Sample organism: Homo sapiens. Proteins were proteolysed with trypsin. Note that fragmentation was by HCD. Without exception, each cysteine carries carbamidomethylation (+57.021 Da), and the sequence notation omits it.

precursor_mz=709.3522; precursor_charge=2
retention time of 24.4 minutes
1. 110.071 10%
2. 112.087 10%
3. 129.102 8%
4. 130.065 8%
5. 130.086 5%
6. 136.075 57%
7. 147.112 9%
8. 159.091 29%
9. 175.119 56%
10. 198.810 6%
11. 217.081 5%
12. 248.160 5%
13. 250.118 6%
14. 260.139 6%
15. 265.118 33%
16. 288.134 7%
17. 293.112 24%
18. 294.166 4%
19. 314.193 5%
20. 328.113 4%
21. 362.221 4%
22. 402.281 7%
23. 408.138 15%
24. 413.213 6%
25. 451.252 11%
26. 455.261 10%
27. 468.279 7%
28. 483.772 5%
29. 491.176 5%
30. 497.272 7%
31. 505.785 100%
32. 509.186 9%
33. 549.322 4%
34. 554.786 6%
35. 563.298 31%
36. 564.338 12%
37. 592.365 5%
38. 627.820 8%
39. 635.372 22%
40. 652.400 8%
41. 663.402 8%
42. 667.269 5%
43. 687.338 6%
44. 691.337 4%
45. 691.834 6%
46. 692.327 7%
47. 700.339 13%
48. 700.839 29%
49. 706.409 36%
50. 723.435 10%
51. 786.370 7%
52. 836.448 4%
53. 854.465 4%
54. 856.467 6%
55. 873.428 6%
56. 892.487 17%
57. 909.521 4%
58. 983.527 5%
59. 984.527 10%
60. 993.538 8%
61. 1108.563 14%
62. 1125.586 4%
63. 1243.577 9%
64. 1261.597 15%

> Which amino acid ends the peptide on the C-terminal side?
The residue is arginine (R).

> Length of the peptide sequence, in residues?
Its length is 11 residues.

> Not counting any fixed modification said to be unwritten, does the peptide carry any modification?
The answer is no.

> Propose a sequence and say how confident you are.
YEDTWAALHRR
Estimated probability: 0.99

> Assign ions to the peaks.
mz,ion
110.071,immonium H
112.087,immonium R-NH3
136.075,immonium Y
159.091,immonium W
175.119,y1
217.081,int DT
260.139,int TW-CO
265.118,a2
288.134,int TW
293.112,b2
294.166,int HR
314.193,y2-NH3
362.221,y6^2
408.138,b3
451.252,y3-NH3
455.261,y7^2
468.279,y3
491.176,b4-H2O
497.272,y8-NH3^2
505.785,y8^2
509.186,b4
554.786,y9-NH3^2
563.298,y9^2
564.338,y4-NH3
627.820,y10^2
635.372,y5-NH3
652.400,y5
700.339,prec-H2O^2
700.839,prec-NH3^2
706.409,y6-NH3
723.435,y6
892.487,y7-NH3
909.521,y7
993.538,y8-NH3
1108.563,y9-NH3
1125.586,y9
1243.577,b10

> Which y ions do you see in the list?
y1, y3, y5, y6, y7, y8, y9 and y10.

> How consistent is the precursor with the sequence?
Error in ppm: 0.0 (calculated m/z 709.3522).

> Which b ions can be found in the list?
b2, b3, b4 and b10.